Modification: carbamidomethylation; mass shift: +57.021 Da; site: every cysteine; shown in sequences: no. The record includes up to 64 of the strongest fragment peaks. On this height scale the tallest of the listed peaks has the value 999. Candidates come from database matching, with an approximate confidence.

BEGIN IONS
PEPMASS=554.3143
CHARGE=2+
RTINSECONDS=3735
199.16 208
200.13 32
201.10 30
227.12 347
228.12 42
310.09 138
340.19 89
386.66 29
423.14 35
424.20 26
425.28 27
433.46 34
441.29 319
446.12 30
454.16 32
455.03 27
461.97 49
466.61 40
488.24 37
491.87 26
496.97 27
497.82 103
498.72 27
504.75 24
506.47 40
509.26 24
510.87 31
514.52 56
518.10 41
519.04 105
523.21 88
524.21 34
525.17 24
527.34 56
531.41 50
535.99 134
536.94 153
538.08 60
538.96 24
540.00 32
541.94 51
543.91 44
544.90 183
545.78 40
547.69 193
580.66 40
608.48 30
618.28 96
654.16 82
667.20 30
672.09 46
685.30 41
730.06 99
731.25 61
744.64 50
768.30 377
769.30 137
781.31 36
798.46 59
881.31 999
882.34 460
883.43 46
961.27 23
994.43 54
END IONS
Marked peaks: 310.09 is y2, 423.14 is y3, 654.16 is y5, 768.30 is y6, 881.31 is y7, 441.29 is y7^2+, 994.43 is y8, 497.82 is y8^2+, 227.12 is b2, 340.19 is b3, 454.16 is b4, 685.30 is b6, 798.46 is b7, 667.20 is b6-H2O, 781.31 is b7-NH3, 199.16 is a2, 769.30 is y6 iso1, 882.34 is y7 iso1
Hits:
* ILINCAIYK: 99%
PTMs: only the fixed ones | Formula: C51H86N12O13S | Calculated mass: 1106.6158 Da | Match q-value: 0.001 | Observed mass: 1106.614 Da

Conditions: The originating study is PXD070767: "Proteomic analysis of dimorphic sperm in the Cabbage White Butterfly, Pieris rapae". The analysed material came from Pieris rapae rapae. Conditions of this sample: health: wild-caught adult male. The digest was prepared with trypsin. MS2 spectra: CID, acquired on Orbitrap Fusion Lumos. Expect fragment mass errors of up to 0.5 m/z.